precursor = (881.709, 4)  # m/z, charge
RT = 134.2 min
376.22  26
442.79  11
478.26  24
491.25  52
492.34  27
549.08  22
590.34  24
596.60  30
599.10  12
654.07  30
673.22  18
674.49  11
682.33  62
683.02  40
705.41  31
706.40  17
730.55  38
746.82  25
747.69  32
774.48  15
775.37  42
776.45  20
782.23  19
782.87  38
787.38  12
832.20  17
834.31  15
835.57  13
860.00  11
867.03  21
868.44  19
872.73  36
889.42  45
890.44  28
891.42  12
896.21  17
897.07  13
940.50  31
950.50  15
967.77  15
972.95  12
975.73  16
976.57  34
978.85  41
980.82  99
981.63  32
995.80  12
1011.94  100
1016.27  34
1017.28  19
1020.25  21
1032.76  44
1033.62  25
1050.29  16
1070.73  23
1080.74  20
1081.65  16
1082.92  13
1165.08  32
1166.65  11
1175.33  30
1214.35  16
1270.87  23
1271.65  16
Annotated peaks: y(1) +K[TMT6plex] 376.22, y(2) +D 491.25, y(3) +V 590.34, y(4) +D 705.41, y(5) +E 834.31, y(8)²⁺ +GDK[TMT6plex] 682.33, y(9)²⁺ +E 746.82, y(14)²⁺ 1032.76, y(17)²⁺ +GEV 1175.33, b(2) +[TMT6plex]-TF 478.26, b(5) +PTV 775.37, b(6) +N 889.42, b(13)²⁺ 787.38, b(14)²⁺ +C[Carbamidomethyl] 867.03, b(16)²⁺ +QV 980.82, b(17)²⁺ +A 1016.27, b(18)²⁺ +E 1080.74, y(4) 13C 706.40, b(5) 13C 776.45, b(6) 13C 890.44
Call: [TMT6plex]-TFPTVNPSTGEVIC[Carbamidomethyl]QVAEGDK[TMT6plex]EDVDK[TMT6plex] as its M+1 isotope (possible) / [TMT6plex]-TFPTVNPSTGEVIC[Carbamidomethyl]Q[Deamidated]VAEGDK[TMT6plex]EDVDK[TMT6plex] (unlikely) / [TMT6plex]-TFPTVN[Deamidated]PSTGEVIC[Carbamidomethyl]QVAEGDK[TMT6plex]EDVDK[TMT6plex] (unlikely)
Species: Homo sapiens

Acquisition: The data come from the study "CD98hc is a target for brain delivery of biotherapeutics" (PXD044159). Origin (species): Homo sapiens. Protein cleavage by trypsin. The spectra come from Orbitrap Fusion, and fragmentation was by CID. MS2 resolution: low (0.5 m/z tolerance).